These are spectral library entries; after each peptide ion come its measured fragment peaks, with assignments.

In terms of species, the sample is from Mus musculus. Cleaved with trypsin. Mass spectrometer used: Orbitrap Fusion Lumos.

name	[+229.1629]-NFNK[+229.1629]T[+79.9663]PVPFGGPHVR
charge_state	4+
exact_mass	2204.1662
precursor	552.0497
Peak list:
120.081 565 [immonium F]
169.133 1505
175.119 446 [y_1]
178.323 423
217.133 1234 [internal PF-CO]
230.170 1113 [tag ion]
239.095 278
245.128 259 [internal PF]
248.181 325
252.170 216
254.653 202 [y_4^2]
255.683 188
302.150 191 [internal PFG]
305.218 197
311.675 216 [y_6^2]
337.861 370
343.536 1015
344.213 1118 [b_1]
349.211 415
355.070 220
366.226 185
366.555 1000
372.230 2121
381.562 354
385.209 409 [y_7^2]
399.578 510
405.253 2304
433.735 1570 [y_8^2]
441.302 490
448.230 198
467.797 770
472.789 228 [b_4-H2O^2]
481.795 2002 [b_4^2]
491.281 943 [b_2]
508.301 574 [y_4]
509.315 269
510.324 534
514.800 551
522.812 399
523.313 9999 [b_5-H3PO4^2]
530.372 586
532.318 924
538.318 313
549.844 320
557.842 318
565.320 432 [y_5]
571.840 780 [b_6-H3PO4^2]
572.302 262 [b_5^2]
593.283 399 [internal PFGGPH]
605.321 675 [b_3]
607.376 1609
616.382 819
621.374 1280 [b_7-H3PO4^2]
622.342 3325 [y_6]
630.379 628
656.365 935
664.357 237
670.362 940 [b_7^2]
692.351 376
769.410 2495 [y_7]
848.452 211
849.438 586 [b_11^2]
866.462 8432 [y_8]
888.493 201
Assignment confidence: 99%

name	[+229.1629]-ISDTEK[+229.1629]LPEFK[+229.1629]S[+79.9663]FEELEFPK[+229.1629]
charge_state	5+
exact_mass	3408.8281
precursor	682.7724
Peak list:
102.055 449 [immonium E]
120.081 4099 [immonium F]
178.324 1064
230.170 2102 [tag ion]
236.666 221
237.168 4150 [y_2^2]
243.134 276 [internal EL]
249.123 271
310.702 370 [y_3^2]
343.254 388 [b_1]
376.276 2964 [y_1]
415.281 341
472.325 464
473.328 9999 [y_2]
545.312 906 [b_3]
552.837 423
566.334 323
566.834 2617 [b_6^2]
595.363 347
603.305 265
609.352 236
609.379 436
620.397 1446 [y_3]
623.376 2627 [b_7^2]
646.363 478 [b_4]
659.394 921 [b_11^3]
668.390 771
668.891 3374
722.091 344
731.425 1258 [y_4-H2O]
736.424 950 [b_9^2]
749.440 406 [y_4]
765.105 501
774.437 1545
775.403 235 [b_5]
780.440 296
802.117 207
807.096 651 [b_14^3]
808.120 1565
811.449 398
817.118 679
817.452 4917
823.455 540
840.779 404
845.816 669
850.111 1576 [b_15^3]
855.146 1700
861.151 246
878.472 249
887.806 392 [b_16^3]
888.829 876
892.492 322
897.825 507
898.160 3347
904.164 406
921.487 206
930.820 906 [b_17^3]
947.184 257
1147.108 220
1148.611 275
1205.606 286
1245.744 222 [b_7]
1268.171 276
1447.731 217
Assignment confidence: 99%

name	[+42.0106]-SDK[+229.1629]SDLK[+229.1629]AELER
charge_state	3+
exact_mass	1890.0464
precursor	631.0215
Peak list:
102.055 984 [a_1]
110.071 1677
120.081 1118
158.092 607 [y_1-NH3]
175.119 5733 [y_1]
176.159 663
199.107 1856
201.102 741
230.170 7714 [tag ion]
248.180 1200
273.212 1130
287.135 676 [y_2-NH3]
317.202 717
359.213 604
367.161 847
376.275 3411
417.245 2025 [y_3]
436.182 1040
463.307 602
473.327 572
494.300 1068
494.801 1611
528.996 1089
533.235 1343
544.336 7242 [y_7^2]
549.666 2448 [y_10^3]
550.000 4275 [y_10^3+i]
560.324 691 [internal DK[+229.1629]S]
587.850 586
593.848 590
598.353 1808
598.687 4004
599.318 974 [y_5-H2O]
602.334 581 [b_3]
603.331 783
604.356 1000
617.325 703 [y_5]
625.019 722 [parent-H2O^3]
625.352 2270 [parent-NH3^3]
634.854 1392
637.871 696 [b_7^2]
638.372 891 [b_7^2+i]
648.852 682
673.389 1147 [b_8^2]
673.891 1318 [b_8^2+i]
737.912 2906 [b_9^2]
745.432 1089
745.934 1167
794.455 961 [b_10^2]
794.953 1125 [b_10^2+i]
797.931 756
801.469 883
804.393 4446 [b_5]
805.457 732
806.459 1135
815.464 631
831.448 897
831.950 2264
845.478 808
858.457 1577
858.961 3402
866.967 2888
867.467 8214
867.968 9999
Assignment confidence: 99%

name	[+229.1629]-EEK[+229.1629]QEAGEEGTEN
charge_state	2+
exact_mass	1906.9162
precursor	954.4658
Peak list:
135.669 814
157.748 729
173.149 885
178.325 3449
190.871 768
212.373 774
217.521 747
218.511 827
225.164 846
230.170 3115 [tag ion]
231.097 1142 [internal TE]
236.698 759
244.092 1068 [y_2-H2O]
247.229 834
248.181 816
272.501 824
292.568 823
359.213 1633 [b_1]
420.054 885
423.260 1349
442.927 828
469.568 804
488.255 1534 [b_2]
537.813 1559
549.115 807
551.810 4981
586.149 831
587.329 2137 [b_6^2]
615.840 2658 [b_7^2]
659.792 941
666.364 2374
680.361 7078 [b_8^2]
703.702 907
715.677 784
730.885 2164
744.883 6753 [b_9^2]
745.661 939
764.388 1012 [b_10-H2O^2]
773.394 5685 [b_10^2]
800.915 1146
801.901 1588
809.919 4265
814.914 2475 [b_11-H2O^2]
823.917 2971 [b_11^2]
830.785 941
874.442 1547
879.435 2250 [b_12-H2O^2]
888.437 5081 [b_12^2]
923.939 1139
932.446 882
945.460 4492 [parent-H2O^2]
945.951 9999 [parent-NH3^2]
973.570 1665 [b_4]
1020.925 860
1102.616 1243 [b_5]
1173.650 1124 [b_6]
1205.581 1067
1213.589 1019
1359.717 2029 [b_8]
1503.018 994
1524.576 882
1545.786 1092 [b_10]
1732.772 1177
1750.792 1422
Assignment confidence: 99%